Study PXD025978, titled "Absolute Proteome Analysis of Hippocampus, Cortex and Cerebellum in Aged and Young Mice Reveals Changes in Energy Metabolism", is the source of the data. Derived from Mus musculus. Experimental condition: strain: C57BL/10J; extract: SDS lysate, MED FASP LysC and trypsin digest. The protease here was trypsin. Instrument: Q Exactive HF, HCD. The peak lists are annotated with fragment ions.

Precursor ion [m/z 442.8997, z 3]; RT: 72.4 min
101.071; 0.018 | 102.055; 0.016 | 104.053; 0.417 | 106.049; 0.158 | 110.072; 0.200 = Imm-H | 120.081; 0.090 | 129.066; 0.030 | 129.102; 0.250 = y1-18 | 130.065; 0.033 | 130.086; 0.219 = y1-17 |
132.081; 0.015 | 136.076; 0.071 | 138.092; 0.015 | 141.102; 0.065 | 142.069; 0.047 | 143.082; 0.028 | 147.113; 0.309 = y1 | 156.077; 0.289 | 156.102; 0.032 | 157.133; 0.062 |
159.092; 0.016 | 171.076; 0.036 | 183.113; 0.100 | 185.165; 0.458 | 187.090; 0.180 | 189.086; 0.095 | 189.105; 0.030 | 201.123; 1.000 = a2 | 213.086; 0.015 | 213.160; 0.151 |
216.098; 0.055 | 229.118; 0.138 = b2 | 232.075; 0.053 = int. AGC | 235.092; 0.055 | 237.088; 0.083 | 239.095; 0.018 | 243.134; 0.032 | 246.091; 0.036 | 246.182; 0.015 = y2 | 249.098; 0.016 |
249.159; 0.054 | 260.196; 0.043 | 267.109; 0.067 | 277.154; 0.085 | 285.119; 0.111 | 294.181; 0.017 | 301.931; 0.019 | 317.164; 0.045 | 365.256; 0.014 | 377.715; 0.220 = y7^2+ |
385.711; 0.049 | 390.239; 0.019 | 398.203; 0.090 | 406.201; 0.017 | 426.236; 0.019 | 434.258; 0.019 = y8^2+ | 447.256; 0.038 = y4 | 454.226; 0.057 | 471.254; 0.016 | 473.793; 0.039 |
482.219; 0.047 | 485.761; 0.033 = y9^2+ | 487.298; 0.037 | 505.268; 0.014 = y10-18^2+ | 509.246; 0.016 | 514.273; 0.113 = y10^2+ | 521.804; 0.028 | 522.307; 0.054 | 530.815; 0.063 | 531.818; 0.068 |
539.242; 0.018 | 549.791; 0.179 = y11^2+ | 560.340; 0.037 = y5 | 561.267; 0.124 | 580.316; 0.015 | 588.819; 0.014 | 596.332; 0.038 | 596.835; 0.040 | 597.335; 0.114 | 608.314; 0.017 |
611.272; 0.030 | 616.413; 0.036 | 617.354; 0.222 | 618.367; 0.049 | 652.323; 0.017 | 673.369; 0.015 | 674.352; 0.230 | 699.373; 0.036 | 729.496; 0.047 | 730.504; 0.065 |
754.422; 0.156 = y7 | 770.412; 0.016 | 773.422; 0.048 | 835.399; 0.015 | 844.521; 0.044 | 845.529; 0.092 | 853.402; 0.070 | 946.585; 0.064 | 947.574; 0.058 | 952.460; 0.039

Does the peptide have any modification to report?
Modifications to report: none.

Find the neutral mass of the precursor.
The calculation (m/z − 1.00728) × 3 returns 1325.677 Da.

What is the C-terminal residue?
It is lysine (K).

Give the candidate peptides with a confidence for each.
DLAGCIHGLSNVK [99%]

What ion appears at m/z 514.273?
m/z 514.273 = y10^2+; the last 10 residues (GCIHGLSNVK), charge 2+.

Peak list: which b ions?
b2.